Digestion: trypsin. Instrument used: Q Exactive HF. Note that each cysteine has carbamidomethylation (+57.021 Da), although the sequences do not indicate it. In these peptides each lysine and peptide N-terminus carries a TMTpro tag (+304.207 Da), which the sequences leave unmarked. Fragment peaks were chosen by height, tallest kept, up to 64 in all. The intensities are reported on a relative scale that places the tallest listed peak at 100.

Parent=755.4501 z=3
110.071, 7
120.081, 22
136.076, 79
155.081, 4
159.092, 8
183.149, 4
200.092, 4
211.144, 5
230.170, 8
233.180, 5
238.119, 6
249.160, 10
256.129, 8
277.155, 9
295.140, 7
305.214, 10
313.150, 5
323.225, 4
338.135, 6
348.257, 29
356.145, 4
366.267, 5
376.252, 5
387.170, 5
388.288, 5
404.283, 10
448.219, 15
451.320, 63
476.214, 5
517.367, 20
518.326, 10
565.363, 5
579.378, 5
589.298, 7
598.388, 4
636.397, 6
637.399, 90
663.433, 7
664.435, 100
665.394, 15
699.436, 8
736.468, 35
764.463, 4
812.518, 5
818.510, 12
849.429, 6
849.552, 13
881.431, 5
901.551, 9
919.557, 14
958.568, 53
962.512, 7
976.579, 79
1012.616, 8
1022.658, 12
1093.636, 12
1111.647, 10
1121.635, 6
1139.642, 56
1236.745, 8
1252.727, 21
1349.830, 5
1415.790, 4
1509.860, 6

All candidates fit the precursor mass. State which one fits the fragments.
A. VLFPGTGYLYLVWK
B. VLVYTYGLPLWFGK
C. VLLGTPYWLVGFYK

Answer A: VLFPGTGYLYLVWK.

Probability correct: 99%
What each peak is: 120.081 (immonium F), 136.076 (immonium Y), 155.081 (internal-PG), 159.092 (immonium W), 238.119 (internal-PGT-H2O), 249.160 (internal-YL-CO), 256.129 (internal-PGT), 277.155 (internal-YL), 305.214 (whole tag), 313.150 (internal-PGTG), 404.283 (b1), 451.320 (y1), 476.214 (internal-PGTGY), 517.367 (b2), 589.298 (internal-PGTGYL), 637.399 (y2), 664.435 (b3), 736.468 (y3), 818.510 (b5), 849.552 (y4), 901.551 (b6-H2O), 919.557 (b6), 958.568 (b7-H2O), 976.579 (b7), 1012.616 (y5), 1111.647 (a8), 1121.635 (b8-H2O), 1139.642 (b8), 1252.727 (b9), 1415.790 (b10)